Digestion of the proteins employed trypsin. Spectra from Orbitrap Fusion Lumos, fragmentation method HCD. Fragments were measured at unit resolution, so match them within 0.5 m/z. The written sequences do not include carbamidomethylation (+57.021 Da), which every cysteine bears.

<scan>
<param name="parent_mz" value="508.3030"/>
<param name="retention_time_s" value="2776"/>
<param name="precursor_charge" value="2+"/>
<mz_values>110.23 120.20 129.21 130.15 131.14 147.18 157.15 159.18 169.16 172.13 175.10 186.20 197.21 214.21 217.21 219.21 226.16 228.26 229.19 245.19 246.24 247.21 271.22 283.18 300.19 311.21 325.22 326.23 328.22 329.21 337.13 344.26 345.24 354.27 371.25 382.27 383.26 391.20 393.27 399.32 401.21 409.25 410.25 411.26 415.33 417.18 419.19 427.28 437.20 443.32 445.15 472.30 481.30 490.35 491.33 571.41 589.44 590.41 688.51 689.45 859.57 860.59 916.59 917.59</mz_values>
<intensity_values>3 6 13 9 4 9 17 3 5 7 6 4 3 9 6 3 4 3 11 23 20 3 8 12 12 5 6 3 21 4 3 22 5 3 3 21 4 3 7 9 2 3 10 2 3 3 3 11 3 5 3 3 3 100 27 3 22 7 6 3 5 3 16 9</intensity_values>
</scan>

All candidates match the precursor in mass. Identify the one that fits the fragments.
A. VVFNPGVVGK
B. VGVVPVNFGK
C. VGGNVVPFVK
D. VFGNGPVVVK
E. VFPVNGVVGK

Answer C: VGGNVVPFVK. Ion matches (b and y): 3 for A, 4 for B, 13 for C, 7 for D and 6 for E.

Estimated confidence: 0.99
Peak labels:
immonium F	120.20
a2 or y1-H2O	129.21
y1	147.18
b2	157.15
a3	186.20
b3	214.21
y2-H2O	228.26
y2-NH3	229.19
y2	246.24
a4	300.19
b4-NH3	311.21
b4	328.22
y3	393.27
a5	399.32
b5-H2O	409.25
b5-NH3	410.25
b5-NH3 isotope	411.26
b5	427.28
y4-H2O	472.30
y4	490.35
y4 isotope	491.33
y5-H2O	571.41
y5	589.44
y5 isotope	590.41
y6	688.51
y6 isotope	689.45
y8	859.57
y8 isotope	860.59
y9	916.59
y9 isotope	917.59